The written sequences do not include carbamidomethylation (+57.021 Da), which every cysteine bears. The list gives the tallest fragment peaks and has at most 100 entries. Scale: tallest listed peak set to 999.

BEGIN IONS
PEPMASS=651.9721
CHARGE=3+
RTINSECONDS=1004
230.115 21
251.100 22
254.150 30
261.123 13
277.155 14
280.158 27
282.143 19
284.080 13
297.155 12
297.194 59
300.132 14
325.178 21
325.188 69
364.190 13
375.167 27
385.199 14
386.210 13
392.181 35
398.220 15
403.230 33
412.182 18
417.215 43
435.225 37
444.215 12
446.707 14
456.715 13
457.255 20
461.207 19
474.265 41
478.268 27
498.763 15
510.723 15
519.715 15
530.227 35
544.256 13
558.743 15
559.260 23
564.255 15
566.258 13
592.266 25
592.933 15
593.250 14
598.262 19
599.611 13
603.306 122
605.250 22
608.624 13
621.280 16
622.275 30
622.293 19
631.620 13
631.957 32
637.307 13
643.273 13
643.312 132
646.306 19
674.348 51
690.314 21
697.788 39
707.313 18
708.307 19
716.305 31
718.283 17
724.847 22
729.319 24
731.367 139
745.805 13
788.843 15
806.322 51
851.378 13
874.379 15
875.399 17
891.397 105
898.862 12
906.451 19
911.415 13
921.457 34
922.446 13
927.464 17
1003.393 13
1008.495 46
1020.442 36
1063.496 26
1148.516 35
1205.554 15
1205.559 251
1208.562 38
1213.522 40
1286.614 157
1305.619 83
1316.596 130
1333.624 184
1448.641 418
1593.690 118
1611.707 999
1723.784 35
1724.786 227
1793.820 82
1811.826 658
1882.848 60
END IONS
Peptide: AASLYDQGKECGAEANAAK
Probability correct: 99%
Mass error: +2.4 ppm | Bond coverage: 15 of 18 | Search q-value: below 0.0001 | Source protein: Acyl-CoA dehydrogenase (CCNA_02413, A0A0H3CC12) | Organism: Caulobacter vibrioides | Stretches of unproven order: N16-K19
Peaks accounted for:
b3 230.115
internal-LY 277.155
b4-H2O 325.188
y4-NH3 386.210
internal-LYD 392.181
y4 403.230
internal-ASLY 435.225
y5 474.265
y10²⁺ 510.723
y11-NH3²⁺ 566.258
y6 603.306
b6 621.280
precursor-NH3³⁺ 646.306
y7 674.348
y14-NH3²⁺ 716.305
y8 731.367
y9-NH3 874.379
y9 891.397
y10 1020.442
b10 1063.496
y11 1148.516
y12 1205.559
y13-NH3 1316.596
y13 1333.624
y14 1448.641
y15-H2O 1593.690
y15 1611.707
y16 1724.786
y17-H2O 1793.820
y17 1811.826
y18 1882.848

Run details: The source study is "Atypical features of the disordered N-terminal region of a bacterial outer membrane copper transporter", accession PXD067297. Sample source (organism): Caulobacter vibrioides NA1000. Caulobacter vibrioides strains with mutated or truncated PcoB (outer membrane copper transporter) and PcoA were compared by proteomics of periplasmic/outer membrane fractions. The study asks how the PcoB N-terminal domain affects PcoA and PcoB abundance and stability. Experimental condition: strain: NA1000; medium: PYE. The proteins had been digested by trypsin. Tandem mass spectra were obtained on timsTOF Pro.